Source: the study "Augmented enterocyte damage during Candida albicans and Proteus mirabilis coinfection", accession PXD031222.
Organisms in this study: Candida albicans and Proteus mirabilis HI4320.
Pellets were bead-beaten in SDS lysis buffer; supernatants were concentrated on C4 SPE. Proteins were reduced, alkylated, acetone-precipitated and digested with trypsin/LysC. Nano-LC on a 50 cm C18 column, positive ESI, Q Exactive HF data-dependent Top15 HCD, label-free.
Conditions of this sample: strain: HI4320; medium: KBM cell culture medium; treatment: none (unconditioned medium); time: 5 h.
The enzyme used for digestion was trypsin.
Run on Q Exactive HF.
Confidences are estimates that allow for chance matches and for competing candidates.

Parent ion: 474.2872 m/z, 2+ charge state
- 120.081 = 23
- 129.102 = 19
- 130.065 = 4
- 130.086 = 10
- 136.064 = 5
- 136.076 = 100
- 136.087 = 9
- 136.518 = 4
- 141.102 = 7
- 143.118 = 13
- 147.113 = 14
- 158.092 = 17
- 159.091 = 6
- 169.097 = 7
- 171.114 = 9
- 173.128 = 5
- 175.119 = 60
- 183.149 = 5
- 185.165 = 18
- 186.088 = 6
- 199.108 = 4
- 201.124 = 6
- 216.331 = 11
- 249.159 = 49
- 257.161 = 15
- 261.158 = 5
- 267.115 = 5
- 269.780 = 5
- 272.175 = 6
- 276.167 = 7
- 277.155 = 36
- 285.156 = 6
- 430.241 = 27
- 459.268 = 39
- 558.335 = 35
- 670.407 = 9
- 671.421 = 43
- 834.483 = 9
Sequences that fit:
1. IYLVGGAVR (0.99)
Mods: none
Formula: C44H74N12O11
Theoretical neutral mass: 946.5600 Da
Precursor mass error: -0.2 ppm
Backbone bonds with an ion: 5 of 8
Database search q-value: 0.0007
Ion assignments:
- 120.081 = 23 (?)
- 129.102 = 19 (?)
- 130.065 = 4 (?)
- 130.086 = 10 (?)
- 136.064 = 5 (?)
- 136.076 = 100 (Imm-Y)
- 136.087 = 9 (?)
- 136.518 = 4 (?)
- 141.102 = 7 (?)
- 143.118 = 13 (internal AV-CO)
- 147.113 = 14 (?)
- 158.092 = 17 (y1-NH3)
- 159.091 = 6 (?)
- 169.097 = 7 (?)
- 171.114 = 9 (internal AV)
- 173.128 = 5 (?)
- 175.119 = 60 (y1)
- 183.149 = 5 (?)
- 185.165 = 18 (?)
- 186.088 = 6 (internal GGA)
- 199.108 = 4 (?)
- 201.124 = 6 (?)
- 216.331 = 11 (?)
- 249.159 = 49 (a2)
- 257.161 = 15 (y2-NH3)
- 261.158 = 5 (?)
- 267.115 = 5 (?)
- 269.780 = 5 (?)
- 272.175 = 6 (?)
- 276.167 = 7 (?)
- 277.155 = 36 (b2)
- 285.156 = 6 (internal VGGA)
- 430.241 = 27 (?)
- 459.268 = 39 (y5)
- 558.335 = 35 (y6)
- 670.407 = 9 (?)
- 671.421 = 43 (y7)
- 834.483 = 9 (y8)